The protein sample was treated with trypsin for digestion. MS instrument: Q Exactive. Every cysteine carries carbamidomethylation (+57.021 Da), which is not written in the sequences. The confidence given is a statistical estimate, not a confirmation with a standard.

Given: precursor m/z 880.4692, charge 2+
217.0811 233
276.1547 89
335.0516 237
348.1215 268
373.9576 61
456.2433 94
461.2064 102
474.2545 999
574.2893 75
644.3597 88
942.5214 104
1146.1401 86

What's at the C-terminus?
K, lysine.

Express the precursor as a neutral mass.
It is 1758.924 Da, since (m/z − 1.00728) × 2 gives that value.

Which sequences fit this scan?
SEMLLLMGQLGIPTEK
Chance of being right: 0.99
Also possible: none in contention

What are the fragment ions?
276.1547: y2+
474.2545: y4+
644.3597: y6+
942.5214: y9+
217.0811: b2+
348.1215: b3+
461.2064: b4+
574.2893: b5+
456.2433: y4-H2O+

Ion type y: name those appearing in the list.
y2, y4, y6 and y9.